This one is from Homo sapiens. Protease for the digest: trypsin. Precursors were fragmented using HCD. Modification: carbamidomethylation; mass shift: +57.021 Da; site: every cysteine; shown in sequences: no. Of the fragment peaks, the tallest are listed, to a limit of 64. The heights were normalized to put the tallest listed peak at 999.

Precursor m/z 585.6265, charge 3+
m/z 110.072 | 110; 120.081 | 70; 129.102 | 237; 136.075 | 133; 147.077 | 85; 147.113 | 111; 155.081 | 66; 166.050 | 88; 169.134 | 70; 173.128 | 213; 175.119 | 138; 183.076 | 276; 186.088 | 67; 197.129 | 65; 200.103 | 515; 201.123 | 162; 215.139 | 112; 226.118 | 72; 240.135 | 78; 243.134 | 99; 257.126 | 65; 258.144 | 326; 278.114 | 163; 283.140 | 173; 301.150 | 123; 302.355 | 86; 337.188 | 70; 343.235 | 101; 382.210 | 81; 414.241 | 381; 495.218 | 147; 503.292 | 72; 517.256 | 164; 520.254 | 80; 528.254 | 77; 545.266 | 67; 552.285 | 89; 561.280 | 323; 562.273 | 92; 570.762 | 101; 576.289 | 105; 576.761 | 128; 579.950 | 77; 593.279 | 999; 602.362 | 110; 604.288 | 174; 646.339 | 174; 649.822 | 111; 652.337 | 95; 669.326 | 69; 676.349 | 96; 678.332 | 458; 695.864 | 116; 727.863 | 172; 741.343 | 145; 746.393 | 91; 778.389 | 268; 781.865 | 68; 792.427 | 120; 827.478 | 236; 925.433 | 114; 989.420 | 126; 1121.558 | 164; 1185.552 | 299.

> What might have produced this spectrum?
1. AQTVGLPVTM[+15.9949]HSPNMR [confident]

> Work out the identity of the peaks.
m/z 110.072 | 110 imm. H; 120.081 | 70 unknown; 129.102 | 237 unknown; 136.075 | 133 unknown; 147.077 | 85 unknown; 147.113 | 111 unknown; 155.081 | 66 unknown; 166.050 | 88 unknown; 169.134 | 70 internal PV-CO; 173.128 | 213 internal TV-CO; 175.119 | 138 y1; 183.076 | 276 b2-NH3; 186.088 | 67 unknown; 197.129 | 65 internal PV; 200.103 | 515 b2; 201.123 | 162 internal TV; 215.139 | 112 unknown; 226.118 | 72 unknown; 240.135 | 78 internal TVG-H2O; 243.134 | 99 unknown; 257.126 | 65 unknown; 258.144 | 326 internal TVG; 278.114 | 163 unknown; 283.140 | 173 b3-H2O; 301.150 | 123 b3; 302.355 | 86 unknown; 337.188 | 70 unknown; 343.235 | 101 unknown; 382.210 | 81 b4-H2O; 414.241 | 381 unknown; 495.218 | 147 y8 2+; 503.292 | 72 unknown; 517.256 | 164 y4; 520.254 | 80 unknown; 528.254 | 77 unknown; 545.266 | 67 unknown; 552.285 | 89 unknown; 561.280 | 323 y10-CH4SO 2+; 562.273 | 92 unknown; 570.762 | 101 unknown; 576.289 | 105 unknown; 576.761 | 128 unknown; 579.950 | 77 prec-NH3 3+; 593.279 | 999 y10 2+; 602.362 | 110 unknown; 604.288 | 174 y5; 646.339 | 174 unknown; 649.822 | 111 y11 2+; 652.337 | 95 unknown; 669.326 | 69 y12-H2O 2+; 676.349 | 96 unknown; 678.332 | 458 y12 2+; 695.864 | 116 y13-CH4SO 2+; 727.863 | 172 y13 2+; 741.343 | 145 y6; 746.393 | 91 y14-CH4SO 2+; 778.389 | 268 y14 2+; 781.865 | 68 unknown; 792.427 | 120 unknown; 827.478 | 236 unknown; 925.433 | 114 y8-CH4SO; 989.420 | 126 y8; 1121.558 | 164 y10-CH4SO; 1185.552 | 299 y10.

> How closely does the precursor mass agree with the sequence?
m/z calculated: 585.6274. Resulting error: -1.5 ppm.

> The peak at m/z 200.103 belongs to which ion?
mz=200.103; ion=b2; description=the first 2 residues (AQ), charge 1+

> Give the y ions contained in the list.
y1, y4, y5, y6, y8, y10, y11, y12, y13 and y14.